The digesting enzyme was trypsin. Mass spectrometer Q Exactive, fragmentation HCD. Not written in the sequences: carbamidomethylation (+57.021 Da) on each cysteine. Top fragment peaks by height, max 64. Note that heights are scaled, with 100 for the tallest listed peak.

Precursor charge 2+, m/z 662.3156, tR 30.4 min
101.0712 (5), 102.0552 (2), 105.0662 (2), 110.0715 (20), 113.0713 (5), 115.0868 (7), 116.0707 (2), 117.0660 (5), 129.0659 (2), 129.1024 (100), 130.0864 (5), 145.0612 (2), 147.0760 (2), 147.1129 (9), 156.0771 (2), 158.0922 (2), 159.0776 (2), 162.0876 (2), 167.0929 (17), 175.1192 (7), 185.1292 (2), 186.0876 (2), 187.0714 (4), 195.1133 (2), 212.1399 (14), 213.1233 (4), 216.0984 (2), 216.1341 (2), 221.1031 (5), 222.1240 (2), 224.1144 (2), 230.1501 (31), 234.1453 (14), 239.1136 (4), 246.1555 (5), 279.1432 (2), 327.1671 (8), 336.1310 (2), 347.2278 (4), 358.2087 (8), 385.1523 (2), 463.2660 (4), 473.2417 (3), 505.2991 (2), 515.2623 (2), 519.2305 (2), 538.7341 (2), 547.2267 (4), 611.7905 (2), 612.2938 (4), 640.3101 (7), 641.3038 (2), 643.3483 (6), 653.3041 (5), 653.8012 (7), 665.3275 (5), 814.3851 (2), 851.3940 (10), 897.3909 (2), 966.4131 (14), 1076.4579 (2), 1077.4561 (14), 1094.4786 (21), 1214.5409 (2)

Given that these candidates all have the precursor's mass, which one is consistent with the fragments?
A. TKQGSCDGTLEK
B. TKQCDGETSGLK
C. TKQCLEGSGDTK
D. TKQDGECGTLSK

Option D: TKQDGECGTLSK. Matched b and y ions by option: 6 for A, 7 for B, 8 for C and 11 for D.

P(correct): 99%
Ions assigned:
mz,ion
129.10,y1-H2O
230.15,b2
1094.48,y10
1077.46,y10-NH3
966.41,y9
212.14,b2-H2O
234.15,y2
851.39,y8
147.11,y1
358.21,b3
653.80,prec-NH3++
653.30,prec-H2O++
101.07,immonium Q
130.09,y1-NH3
665.33,y6
347.23,y3
213.12,b2-NH3
187.07,int GE
612.29,y11++ isotope
505.30,y5
611.79,y11++
159.08,int GT
216.13,y2-H2O
538.73,y10-H2O++
102.06,immonium E